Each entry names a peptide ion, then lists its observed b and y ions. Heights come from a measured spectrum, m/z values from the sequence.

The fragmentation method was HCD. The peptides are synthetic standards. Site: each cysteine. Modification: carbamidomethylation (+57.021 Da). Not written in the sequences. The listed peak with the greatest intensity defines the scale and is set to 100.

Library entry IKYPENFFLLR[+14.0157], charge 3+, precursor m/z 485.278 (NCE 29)
(189.135,17) <y(1)>
(208.155,3) <y(3)²⁺>
(242.186,7) <b(2)>
(281.689,3) <y(4)²⁺>
(302.219,39) <y(2)>
(405.250,4) <b(3)>
(415.303,100) <y(3)>
(525.293,18) <y(8)²⁺>
(562.371,97) <y(4)>
(606.824,9) <y(9)²⁺>
(631.345,8) <b(5)>
(670.872,4) <y(10)²⁺>
(709.440,24) <y(5)>
(745.388,13) <b(6)>
(823.482,13) <y(6)>
(892.456,10) <b(7)>
(952.525,3) <y(7)>
(1049.578,8) <y(8)>

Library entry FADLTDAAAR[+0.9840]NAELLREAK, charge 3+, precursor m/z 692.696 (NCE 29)
(147.113,5) <y(1)>
(218.150,10) <y(2)>
(219.113,60) <b(2)>
(334.140,100) <b(3)>
(347.193,2) <y(3)>
(447.224,7) <b(4)>
(503.294,8) <y(4)>
(522.296,3) <y(9)²⁺>
(548.271,5) <b(5)>
(600.838,3) <y(10)²⁺>
(616.378,6) <y(5)>
(636.357,11) <y(11)²⁺>
(671.875,15) <y(12)²⁺>
(707.394,26) <y(13)²⁺>
(729.462,7) <y(6)>
(734.336,1) <b(7)>
(764.908,45) <y(14)²⁺>
(805.373,1) <b(8)>
(815.431,85) <y(15)²⁺>
(858.504,8) <y(7)>
(871.973,26) <y(16)²⁺>
(929.487,73) <y(17)²⁺>
(965.005,21) <y(18)²⁺>
(965.487,33) <b(18)²⁺>
(1043.584,20) <y(9)>
(1200.670,3) <y(10)>
(1271.707,4) <y(11)>
(1342.744,2) <y(12)>

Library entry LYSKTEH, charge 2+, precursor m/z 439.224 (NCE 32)
(156.077,64) <y(1)>
(277.155,17) <b(2)>
(285.119,20) <y(2)>
(301.151,12) <y(5)²⁺>
(382.682,21) <y(6)²⁺>
(386.167,46) <y(3)>
(514.262,15) <y(4)>
(601.294,100) <y(5)>
(764.357,50) <y(6)>

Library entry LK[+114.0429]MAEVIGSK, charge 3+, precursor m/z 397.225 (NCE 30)
(147.113,35) <y(1)>
(202.629,9) <y(4)²⁺>
(234.145,22) <y(2)>
(244.138,2) <b(3)²⁺>
(291.166,100) <y(3)>
(356.229,11) <b(2)>
(404.250,71) <y(4)>
(487.270,10) <b(3)>
(503.319,22) <y(5)>
(558.307,10) <b(4)>
(632.361,10) <y(6)>
(687.349,29) <b(5)>
(703.398,8) <y(7)>
(786.418,11) <b(6)>
(834.439,4) <y(8)>

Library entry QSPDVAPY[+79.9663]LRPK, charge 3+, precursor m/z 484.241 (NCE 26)
(147.113,11) <y(1)>
(216.098,5) <b(2)>
(244.166,3) <y(2)>
(400.267,4) <y(3)>
(427.220,100) <y(6)²⁺>
(462.739,24) <y(7)²⁺>
(512.273,3) <y(8)²⁺>
(513.351,3) <y(4)>
(527.246,7) <b(5)>
(569.786,5) <y(9)²⁺>
(598.283,3) <b(6)>
(618.313,20) <y(10)²⁺>
(756.380,4) <y(5)>
(853.433,34) <y(6)>
(924.470,4) <y(7)>

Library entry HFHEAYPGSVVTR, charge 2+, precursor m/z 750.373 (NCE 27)
(175.119,5) <y(1)>
(276.167,2) <y(2)>
(285.135,100) <b(2)>
(358.208,1) <y(7)²⁺>
(375.235,3) <y(3)>
(422.194,10) <b(3)>
(474.303,1) <y(4)>
(551.236,17) <b(4)>
(608.309,90) <y(11)²⁺>
(618.357,2) <y(6)>
(622.273,18) <b(5)>
(681.844,31) <y(12)²⁺>
(715.410,72) <y(7)>
(785.337,29) <b(6)>
(878.473,32) <y(8)>
(949.510,48) <y(9)>
(1078.553,51) <y(10)>
(1125.511,1) <b(10)>
(1215.612,99) <y(11)>
(1224.580,1) <b(11)>
(1362.680,7) <y(12)>

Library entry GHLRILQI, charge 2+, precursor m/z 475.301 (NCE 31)
(132.102,28) <y(1)>
(195.088,100) <b(2)>
(232.640,23) <b(4)²⁺>
(260.160,11) <y(2)>
(289.182,17) <b(5)²⁺>
(308.172,12) <b(3)>
(345.724,42) <b(6)²⁺>
(409.753,47) <b(7)²⁺>
(446.790,10) <y(7)²⁺>
(464.273,28) <b(4)>
(577.357,32) <b(5)>
(642.430,29) <y(5)>
(690.441,69) <b(6)>
(755.514,85) <y(6)>
(818.500,34) <b(7)>

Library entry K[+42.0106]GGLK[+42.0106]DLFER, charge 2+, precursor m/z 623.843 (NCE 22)
(175.119,30) <y(1)>
(228.134,44) <b(2)>
(285.156,26) <b(3)>
(304.162,37) <y(2)>
(398.240,41) <b(4)>
(451.230,66) <y(3)>
(510.280,9) <y(8)²⁺>
(564.314,45) <y(4)>
(568.345,68) <b(5)>
(679.341,100) <y(5)>
(683.372,37) <b(6)>
(796.456,32) <b(7)>
(849.446,96) <y(6)>
(943.525,26) <b(8)>
(962.531,20) <y(7)>
(1019.552,79) <y(8)>
(1072.567,25) <b(9)>
(1076.573,51) <y(9)>

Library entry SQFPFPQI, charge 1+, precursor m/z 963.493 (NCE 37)
(216.098,69) <b(2)>
(260.160,20) <y(2)>
(357.213,100) <y(3)>
(363.166,13) <b(3)>
(460.219,4) <b(4)>
(504.282,10) <y(4)>
(601.334,2) <y(5)>

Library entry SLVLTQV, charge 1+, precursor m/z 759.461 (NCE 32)
(201.123,66) <b(2)>
(246.145,22) <y(2)>
(300.192,100) <b(3)>
(347.193,24) <y(3)>
(413.276,16) <b(4)>
(460.277,6) <y(4)>
(514.324,12) <b(5)>
(559.345,1) <y(5)>
(642.382,2) <b(6)>

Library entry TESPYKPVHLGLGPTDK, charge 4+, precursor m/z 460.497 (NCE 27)
(147.113,11) <y(1)>
(230.624,4) <y(4)²⁺>
(231.098,24) <b(2)>
(259.134,4) <y(5)²⁺>
(262.140,4) <y(2)>
(318.130,7) <b(3)>
(347.178,4) <b(9)³⁺>
(363.187,4) <y(3)>
(378.549,7) <y(11)³⁺>
(400.729,4) <y(8)²⁺>
(403.880,2) <b(11)³⁺>
(460.240,24) <y(4)>
(460.582,100) <b(13)³⁺>
(469.259,9) <y(9)²⁺>
(507.952,36) <y(14)³⁺>
(517.262,20) <y(5)>
(518.793,2) <y(10)²⁺>
(520.264,9) <b(9)²⁺>
(536.963,84) <y(15)³⁺>
(567.319,36) <y(11)²⁺>
(579.977,24) <y(16)³⁺>
(605.317,4) <b(11)²⁺>
(630.346,9) <y(6)>
(631.367,9) <y(12)²⁺>
(687.367,36) <y(7)>
(690.370,7) <b(13)²⁺>
(712.898,7) <y(13)²⁺>
(761.425,7) <y(14)²⁺>
(800.451,13) <y(8)>
(1133.631,2) <y(11)>

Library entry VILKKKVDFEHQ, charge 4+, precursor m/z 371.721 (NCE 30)
(147.076,36) <y(1)>
(213.160,19) <b(2)>
(284.135,49) <y(2)>
(355.768,9) <b(6)²⁺>
(386.880,11) <y(9)³⁺>
(413.178,16) <y(3)>
(424.575,53) <y(10)³⁺>
(462.270,78) <y(11)³⁺>
(515.769,45) <y(8)²⁺>
(560.246,27) <y(4)>
(579.817,100) <y(9)²⁺>
(636.359,60) <y(10)²⁺>
(675.273,29) <y(5)>
(774.342,16) <y(6)>
(902.437,38) <y(7)>
(1030.532,15) <y(8)>

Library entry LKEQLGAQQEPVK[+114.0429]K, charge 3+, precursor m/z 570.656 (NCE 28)
(147.113,4) <y(1)>
(242.186,7) <b(2)>
(293.190,20) <y(4)²⁺>
(371.229,5) <b(3)>
(389.251,13) <y(2)>
(421.740,2) <y(6)²⁺>
(434.748,8) <b(8)²⁺>
(485.769,3) <y(7)²⁺>
(488.319,5) <y(3)>
(498.777,11) <b(9)²⁺>
(499.287,11) <b(4)>
(521.288,2) <y(8)²⁺>
(549.799,4) <y(9)²⁺>
(563.299,10) <b(10)²⁺>
(585.372,100) <y(4)>
(606.341,4) <y(10)²⁺>
(612.372,14) <b(5)>
(669.393,5) <b(6)>
(714.414,19) <y(5)>
(734.891,4) <y(12)²⁺>
(740.430,16) <b(7)>
(782.428,2) <b(13)²⁺>
(798.939,4) <y(13)²⁺>
(842.473,13) <y(6)>
(868.489,14) <b(8)>
(970.532,2) <y(7)>
(996.547,7) <b(9)>
(1125.590,5) <b(10)>

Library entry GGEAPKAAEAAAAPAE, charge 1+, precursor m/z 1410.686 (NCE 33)
(115.050,4) <b(2)>
(244.093,22) <b(3)>
(315.130,34) <b(4)>
(316.150,21) <y(3)>
(387.187,7) <y(4)>
(412.183,17) <b(5)>
(611.315,88) <b(7)>
(682.352,81) <b(8)>
(811.394,41) <b(9)>
(882.432,42) <b(10)>
(953.469,54) <b(11)>
(1024.506,82) <b(12)>
(1095.543,100) <b(13)>
(1096.563,14) <y(12)>
(1192.596,3) <b(14)>
(1263.633,5) <b(15)>